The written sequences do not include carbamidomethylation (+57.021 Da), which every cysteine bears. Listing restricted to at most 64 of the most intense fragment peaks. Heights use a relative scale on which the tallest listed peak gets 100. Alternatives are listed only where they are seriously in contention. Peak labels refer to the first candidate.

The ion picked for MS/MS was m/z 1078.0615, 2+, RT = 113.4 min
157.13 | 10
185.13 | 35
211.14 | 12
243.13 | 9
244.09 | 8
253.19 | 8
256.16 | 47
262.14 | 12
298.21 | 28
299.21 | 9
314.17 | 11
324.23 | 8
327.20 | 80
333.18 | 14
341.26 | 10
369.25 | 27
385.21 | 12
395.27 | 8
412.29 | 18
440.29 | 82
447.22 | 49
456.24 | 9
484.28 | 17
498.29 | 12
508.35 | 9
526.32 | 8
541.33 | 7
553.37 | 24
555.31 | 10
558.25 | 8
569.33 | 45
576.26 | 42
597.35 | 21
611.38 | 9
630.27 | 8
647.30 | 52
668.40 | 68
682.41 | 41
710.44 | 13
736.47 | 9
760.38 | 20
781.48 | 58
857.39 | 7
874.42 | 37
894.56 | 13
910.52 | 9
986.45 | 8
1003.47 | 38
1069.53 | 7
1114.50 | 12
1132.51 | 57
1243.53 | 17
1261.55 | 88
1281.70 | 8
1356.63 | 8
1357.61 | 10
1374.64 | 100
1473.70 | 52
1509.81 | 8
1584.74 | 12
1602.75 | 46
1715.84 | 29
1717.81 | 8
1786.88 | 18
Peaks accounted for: {"y2": 262.14, "y3": 333.18, "y4": 447.22, "y5": 576.26, "y6": 647.30, "y7": 760.38, "y8": 874.42, "y9": 1003.47, "y10": 1132.51, "y11": 1261.55, "y12": 1374.64, "y13": 1473.70, "y14": 1602.75, "y15": 1715.84, "y16": 1786.88, "b2": 185.13, "b3": 298.21, "b4": 369.25, "b5": 440.29, "b6": 553.37, "b7": 682.41, "b8": 781.48, "b9": 894.56, "b12": 1281.70, "y5-H2O": 558.25, "y6-NH3": 630.27, "y8-NH3": 857.39, "y9-NH3": 986.45, "y10-H2O": 1114.50, "y12-H2O": 1356.63, "y12-NH3": 1357.61, "y14-H2O": 1584.74, "a2": 157.13, "a4": 341.26, "a5": 412.29, "internal-LE": 243.13, "internal-EN": 244.09, "internal-AIA": 256.16, "internal-ALE": 314.17, "internal-AIAA": 327.20, "internal-AALE": 385.21}
Sequence: IAIAALEVLEEENLAENADK
Probability correct: 99%
Modified residues: none | Molecular formula: C93H155N23O35 | Precursor error: +1.3 ppm | Source protein: Ornithine aminotransferase, mitochondrial (Oat, P29758) | Position in protein: 332-351 | Species: Mus musculus | Order taken from the database: I1-A2, D19-K20

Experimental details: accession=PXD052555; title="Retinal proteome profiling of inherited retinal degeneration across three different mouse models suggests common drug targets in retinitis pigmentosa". Sample origin: Mus musculus. Frozen retinas ground in liquid nitrogen, lysed in SDC buffer, reduced with TCEP, alkylated with chloroacetamide, digested with Lys-C and trypsin, desalted on C18; label-free DDA LC-MS/MS on Q Exactive, MaxQuant/MaxLFQ quantification. Recorded for this sample: material: retina; genotype: Pde6b rd10 homozygous; health: retinitis pigmentosa model; time: postnatal day 38; setting: dark rearing to postnatal day 28, then cyclic light rearing for 9 days; sex: female. The protease used was trypsin. The fragmentation method was HCD, and the measurements were made on Q Exactive.